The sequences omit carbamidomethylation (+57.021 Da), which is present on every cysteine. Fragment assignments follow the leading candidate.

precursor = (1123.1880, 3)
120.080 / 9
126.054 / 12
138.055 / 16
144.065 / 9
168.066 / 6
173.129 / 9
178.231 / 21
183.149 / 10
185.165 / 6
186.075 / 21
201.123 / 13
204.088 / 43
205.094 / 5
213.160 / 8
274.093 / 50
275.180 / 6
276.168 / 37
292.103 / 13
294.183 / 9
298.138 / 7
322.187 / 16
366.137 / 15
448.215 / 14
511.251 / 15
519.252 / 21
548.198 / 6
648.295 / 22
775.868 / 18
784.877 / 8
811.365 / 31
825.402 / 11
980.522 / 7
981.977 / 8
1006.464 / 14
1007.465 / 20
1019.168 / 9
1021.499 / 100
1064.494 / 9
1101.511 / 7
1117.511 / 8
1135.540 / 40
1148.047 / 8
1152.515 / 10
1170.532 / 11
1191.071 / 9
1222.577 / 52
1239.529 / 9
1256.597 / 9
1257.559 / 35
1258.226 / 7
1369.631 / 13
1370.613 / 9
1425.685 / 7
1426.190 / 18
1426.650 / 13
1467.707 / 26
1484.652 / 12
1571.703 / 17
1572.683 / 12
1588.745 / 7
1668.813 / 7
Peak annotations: immonium F (120.080); a_2 (173.129); b_2 (201.123); y_2 (276.168); y_4 (448.215); y_9(2+) (511.251); y_5 (519.252); y_6 (648.295); b_15-H2O(2+) (775.868); b_15(2+) (784.877); y_7 (811.365); b_16-H2O(2+) (825.402); b_10 (1007.465); y_9 (1021.499); b_20-H2O(2+) (1064.494); parent-NH3(3+) (1117.511); y_10 (1135.540); b_11-H2O (1152.515); b_11 (1170.532); y_11 (1222.577); b_12-H2O (1239.529); b_12 (1257.559); y_12 (1369.631); b_14 (1467.707); y_13 (1484.652); y_14 (1571.703)
Rank 1: SLFGFSGSHSYSPITVESDFSNPLYEAGDTR
Match confidence: secure, 99%
Elemental formula: C150H215N37O52
Calculated mass: 3366.5317 Da
Precursor mass error: +3.1 ppm
Intensity explained: 57%
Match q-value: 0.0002

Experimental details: Sample organism: Mus musculus. Recorded for this sample: strain: MIN6; material: small extracellular vesicles from beta cells. The digest was prepared with trypsin. Acquired on Orbitrap Fusion Lumos with HCD.